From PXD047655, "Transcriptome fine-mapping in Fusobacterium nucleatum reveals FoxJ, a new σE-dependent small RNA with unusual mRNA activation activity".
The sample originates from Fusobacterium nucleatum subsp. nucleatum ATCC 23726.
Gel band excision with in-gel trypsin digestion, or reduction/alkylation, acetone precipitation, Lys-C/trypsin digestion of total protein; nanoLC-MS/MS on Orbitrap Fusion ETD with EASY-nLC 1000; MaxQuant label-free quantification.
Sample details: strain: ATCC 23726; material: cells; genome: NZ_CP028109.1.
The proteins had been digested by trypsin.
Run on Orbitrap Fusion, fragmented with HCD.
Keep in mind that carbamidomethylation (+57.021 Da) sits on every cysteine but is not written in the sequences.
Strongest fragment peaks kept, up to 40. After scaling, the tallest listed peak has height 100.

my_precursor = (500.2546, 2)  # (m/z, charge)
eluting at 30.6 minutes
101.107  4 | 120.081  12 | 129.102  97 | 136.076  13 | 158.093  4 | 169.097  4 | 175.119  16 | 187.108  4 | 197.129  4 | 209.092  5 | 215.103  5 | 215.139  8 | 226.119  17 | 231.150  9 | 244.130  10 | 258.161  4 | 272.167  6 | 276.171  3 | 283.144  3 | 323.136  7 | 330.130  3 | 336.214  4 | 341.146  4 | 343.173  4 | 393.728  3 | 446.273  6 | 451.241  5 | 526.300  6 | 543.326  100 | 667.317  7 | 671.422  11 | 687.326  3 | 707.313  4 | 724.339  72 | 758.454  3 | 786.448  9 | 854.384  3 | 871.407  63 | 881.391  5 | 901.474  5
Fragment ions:
- a1, 101.107
- immonium F, 120.081
- immonium Y, 136.076
- y1-17, 158.093
- y1, 175.119
- b2-18, 258.161
- b2, 276.171
- y3-17, 343.173
- y6, 667.317
- y7-17, 707.313
- y7, 724.339
- y8-17, 854.384
- y8, 871.407
Potential peptides:
1. KFGGSYQGR	0.99
Mods: none; Chemical formula: C44H66N14O13; Share of listed intensity explained: 38%; Protein's organism: Fusobacterium nucleatum; Observed mass: 998.495 Da
Likely interfering peptide: VDDKPASIR, charge 2, m/z 500.78; its peaks: b2 215.103, b3 330.130, y4 446.273, y5 543.326, y6 671.422, y7 786.448, y8 901.474